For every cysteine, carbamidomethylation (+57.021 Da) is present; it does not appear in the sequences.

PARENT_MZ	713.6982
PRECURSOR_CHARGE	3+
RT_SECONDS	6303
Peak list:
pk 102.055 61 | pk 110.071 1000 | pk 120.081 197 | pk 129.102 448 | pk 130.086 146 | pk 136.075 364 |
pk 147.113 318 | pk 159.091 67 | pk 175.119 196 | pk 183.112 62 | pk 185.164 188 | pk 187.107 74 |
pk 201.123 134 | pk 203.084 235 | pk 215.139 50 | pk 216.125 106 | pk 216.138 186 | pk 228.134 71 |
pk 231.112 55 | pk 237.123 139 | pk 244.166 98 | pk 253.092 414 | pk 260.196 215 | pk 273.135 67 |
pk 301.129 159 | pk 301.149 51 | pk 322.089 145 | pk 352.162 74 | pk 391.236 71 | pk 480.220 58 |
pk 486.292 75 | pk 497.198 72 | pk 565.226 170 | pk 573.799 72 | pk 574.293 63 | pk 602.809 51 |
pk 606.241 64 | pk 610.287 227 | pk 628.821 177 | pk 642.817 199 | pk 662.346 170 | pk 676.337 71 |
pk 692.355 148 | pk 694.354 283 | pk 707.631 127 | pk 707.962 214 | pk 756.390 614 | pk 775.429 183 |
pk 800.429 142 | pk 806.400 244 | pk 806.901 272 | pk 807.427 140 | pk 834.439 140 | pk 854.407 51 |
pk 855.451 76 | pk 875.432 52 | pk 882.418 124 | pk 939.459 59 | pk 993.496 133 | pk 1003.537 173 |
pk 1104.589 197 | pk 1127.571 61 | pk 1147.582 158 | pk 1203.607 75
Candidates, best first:
1) HDVQTIIEGPGHVPMHMIK, 50%
2) HDVQTLIEGPGHVPMHMIK, 50%
I/L variants: identical fragment masses.
Precursor neutral mass: 2138.073 Da
Fragment assignments, taking the likeliest candidate: {"y(1)": 147.11, "y(2)": 260.20, "y(3)": 391.24, "y(6)": 756.39, "y(7)": 855.45, "y(10)^2": 573.80, "y(11)": 1203.61, "b(2)": 253.09, "b(3)": 352.16, "b(4)": 480.22, "b(6)": 694.35, "b(7)": 807.43, "b(9)": 993.50, "b(11)": 1147.58, "b(11)^2": 574.29, "b(12)^2": 642.82, "b(13)^2": 692.36, "b(15)^2": 806.40, "y(1)-H2O": 129.10, "y(1)-NH3": 130.09, "b(6)-H2O": 676.34, "int(TI)": 215.14, "int(VQ)": 228.13, "int(PMHM)": 497.20, "int(PMHMI)": 610.29, "E immonium": 102.06, "H immonium": 110.07, "b(15)^2 iso1": 806.90}

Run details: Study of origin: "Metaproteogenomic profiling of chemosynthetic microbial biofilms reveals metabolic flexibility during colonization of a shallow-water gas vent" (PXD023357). Experimental condition: organism: microbial mat metagenome (Epsilon- and Gammaproteobacteria); material: filamentous microbial biofilm; setting: shallow-water marine gas vent, about 3 m depth; extract: total protein, Laemmli buffer and urea, in-gel trypsin digest; method: label-free nanoLC-MS/MS, C18, Q Exactive HF, data-dependent acquisition. Peptides were produced with trypsin as the protease.